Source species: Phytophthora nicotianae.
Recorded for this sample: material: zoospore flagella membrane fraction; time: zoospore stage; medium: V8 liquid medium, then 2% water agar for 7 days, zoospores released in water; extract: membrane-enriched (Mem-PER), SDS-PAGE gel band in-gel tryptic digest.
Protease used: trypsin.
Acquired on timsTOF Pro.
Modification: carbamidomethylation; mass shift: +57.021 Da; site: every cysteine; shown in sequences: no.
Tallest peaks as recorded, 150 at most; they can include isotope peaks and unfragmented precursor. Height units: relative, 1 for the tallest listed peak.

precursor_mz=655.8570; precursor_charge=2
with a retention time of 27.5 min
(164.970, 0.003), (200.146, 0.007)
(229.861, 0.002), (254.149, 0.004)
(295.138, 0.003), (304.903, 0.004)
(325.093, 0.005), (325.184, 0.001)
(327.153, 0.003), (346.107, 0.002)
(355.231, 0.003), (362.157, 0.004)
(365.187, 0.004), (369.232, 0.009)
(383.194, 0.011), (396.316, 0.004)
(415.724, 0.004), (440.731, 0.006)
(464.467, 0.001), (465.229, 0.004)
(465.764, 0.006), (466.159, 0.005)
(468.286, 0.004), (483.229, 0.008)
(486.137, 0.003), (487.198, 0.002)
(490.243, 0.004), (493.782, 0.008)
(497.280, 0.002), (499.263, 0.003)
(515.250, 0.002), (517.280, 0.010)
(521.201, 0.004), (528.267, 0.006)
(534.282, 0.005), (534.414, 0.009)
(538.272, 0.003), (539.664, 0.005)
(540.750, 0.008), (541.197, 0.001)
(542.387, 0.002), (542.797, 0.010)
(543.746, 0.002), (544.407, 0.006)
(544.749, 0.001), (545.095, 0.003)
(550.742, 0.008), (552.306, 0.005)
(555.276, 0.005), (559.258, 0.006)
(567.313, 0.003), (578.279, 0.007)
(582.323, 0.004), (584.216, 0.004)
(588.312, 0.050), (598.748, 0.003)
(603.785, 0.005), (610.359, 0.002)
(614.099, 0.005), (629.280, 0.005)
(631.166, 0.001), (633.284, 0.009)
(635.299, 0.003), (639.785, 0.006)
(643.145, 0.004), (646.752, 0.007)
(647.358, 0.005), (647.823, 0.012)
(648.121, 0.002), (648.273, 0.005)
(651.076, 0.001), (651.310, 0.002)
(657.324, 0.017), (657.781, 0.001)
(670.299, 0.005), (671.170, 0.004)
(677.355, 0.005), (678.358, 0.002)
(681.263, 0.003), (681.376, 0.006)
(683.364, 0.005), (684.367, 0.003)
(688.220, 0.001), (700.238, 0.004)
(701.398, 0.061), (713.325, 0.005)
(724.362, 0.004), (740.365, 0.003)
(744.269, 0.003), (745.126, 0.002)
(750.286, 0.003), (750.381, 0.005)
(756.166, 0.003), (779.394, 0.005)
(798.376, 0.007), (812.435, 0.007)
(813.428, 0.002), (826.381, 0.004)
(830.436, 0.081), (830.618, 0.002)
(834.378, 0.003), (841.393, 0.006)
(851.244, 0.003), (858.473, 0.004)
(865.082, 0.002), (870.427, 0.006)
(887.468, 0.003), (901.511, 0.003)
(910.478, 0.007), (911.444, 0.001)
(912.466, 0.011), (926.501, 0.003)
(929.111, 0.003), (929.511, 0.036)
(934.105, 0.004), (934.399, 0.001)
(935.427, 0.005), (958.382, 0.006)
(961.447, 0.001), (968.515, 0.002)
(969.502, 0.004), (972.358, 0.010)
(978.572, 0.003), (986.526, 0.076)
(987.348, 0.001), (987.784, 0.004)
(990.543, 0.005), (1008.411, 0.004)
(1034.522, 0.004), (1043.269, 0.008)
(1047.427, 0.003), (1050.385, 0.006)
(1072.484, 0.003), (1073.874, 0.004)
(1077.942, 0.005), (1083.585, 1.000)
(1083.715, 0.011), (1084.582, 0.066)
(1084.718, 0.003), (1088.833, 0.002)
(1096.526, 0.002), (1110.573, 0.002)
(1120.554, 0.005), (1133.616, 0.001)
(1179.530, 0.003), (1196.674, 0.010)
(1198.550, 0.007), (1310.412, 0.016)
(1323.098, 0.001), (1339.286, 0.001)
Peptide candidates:
* NIPGVELANVER (confident, 99%)
PTMs: none
Chemical formula: C56H95N17O19
Share of listed intensity explained: 71%
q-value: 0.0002
From protein: 60S ribosomal protein L4-1 (AM587_10014939, W2ML05)
Location: 228-239
Organism: Phytophthora nicotianae
Precursor neutral mass: 1309.699 Da
Marked peaks:
* 254.149 = int PGV
* 325.184 = b3+
* 365.187 = b4-NH3+
* 383.194 = int PGVE
* 415.724 = y7++
* 499.263 = y4-H2O+
* 517.280 = y4+
* 567.313 = int PGVELA
* 588.312 = y5+
* 701.398 = y6+
* 812.435 = y7-H2O+
* 830.436 = y7+
* 929.511 = y8+
* 968.515 = y9-H2O+
* 969.502 = y9-NH3+
* 986.526 = y9+
* 1083.585 = y10+
* 1084.582 = y10+ isotope
* 1196.674 = y11+